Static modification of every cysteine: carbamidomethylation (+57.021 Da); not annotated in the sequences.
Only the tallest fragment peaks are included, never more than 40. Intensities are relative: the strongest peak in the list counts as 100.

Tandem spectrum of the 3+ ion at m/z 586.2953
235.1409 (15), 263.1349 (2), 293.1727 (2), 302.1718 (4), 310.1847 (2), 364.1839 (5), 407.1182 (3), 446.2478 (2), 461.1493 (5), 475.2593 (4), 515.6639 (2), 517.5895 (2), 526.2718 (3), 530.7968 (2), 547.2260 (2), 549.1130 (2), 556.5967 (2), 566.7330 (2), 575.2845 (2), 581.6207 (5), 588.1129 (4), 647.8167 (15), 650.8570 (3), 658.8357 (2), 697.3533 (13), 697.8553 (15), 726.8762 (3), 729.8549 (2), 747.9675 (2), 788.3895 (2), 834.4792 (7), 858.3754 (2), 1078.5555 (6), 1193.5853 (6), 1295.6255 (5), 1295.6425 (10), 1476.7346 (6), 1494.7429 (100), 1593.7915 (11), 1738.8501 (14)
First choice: YVTVTDEDGRPLTYK
Confidence: 99%
Next best: none
Elemental formula: C78H121N19O27 | Matched intensity: 73% | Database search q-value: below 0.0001 | Protein: Uncharacterized protein (CCNA_01520, A0A0H3C9L7) | Protein's organism: Caulobacter vibrioides | Neutral mass: 1755.864 Da
Fragment assignments: [(235.1409, "a2+"), (263.1349, "b2+"), (302.1718, "internal-TVT"), (364.1839, "b3+"), (461.1493, "internal-TDED"), (475.2593, "y8++"), (647.8167, "y11++"), (697.3533, "y12++"), (697.8553, "y12++ isotope"), (788.3895, "y14-H2O++"), (834.4792, "y7+"), (1078.5555, "y9+"), (1193.5853, "y10+"), (1476.7346, "y13-H2O+"), (1494.7429, "y13+"), (1593.7915, "y14+")]

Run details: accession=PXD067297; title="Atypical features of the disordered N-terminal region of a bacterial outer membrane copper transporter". The sample under study is from Caulobacter vibrioides NA1000. Peptides were produced with trypsin as the protease. The experiment used timsTOF Pro as its mass spectrometer.